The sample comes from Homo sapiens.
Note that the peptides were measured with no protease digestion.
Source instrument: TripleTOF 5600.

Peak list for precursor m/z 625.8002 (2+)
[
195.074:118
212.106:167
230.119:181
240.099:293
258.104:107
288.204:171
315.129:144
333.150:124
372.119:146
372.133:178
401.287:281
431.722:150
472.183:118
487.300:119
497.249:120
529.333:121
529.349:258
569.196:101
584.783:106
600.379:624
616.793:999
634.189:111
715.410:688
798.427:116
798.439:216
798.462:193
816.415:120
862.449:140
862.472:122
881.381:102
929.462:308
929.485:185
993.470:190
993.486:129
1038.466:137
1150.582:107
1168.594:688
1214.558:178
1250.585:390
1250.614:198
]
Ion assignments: 288.204 y2, 401.287 y3, 529.349 y4, 600.379 y5, 715.410 y6, 862.449 y7, 431.722 y7^2+, 993.486 y8, 497.249 y8^2+, 258.104 b2, 929.485 y8-CH4SO, 240.099 b2-H2O, 372.119 b3-NH3, 472.183 b4-CH4SO, 634.189 b5-NH3, 616.793 parent-H2O^2+, 1250.585 parent, 315.129 internal DAQ
Putative peptide: QEMM[Oxidation]DAQLRL [very strong]
Modified residues: oxidation on M4
Molecular formula: C50H87N15O18S2
Protein's organism: Homo sapiens
Measured neutral mass: 1249.586 Da
Residues the ladder does not order: Q1-E2, R9-L10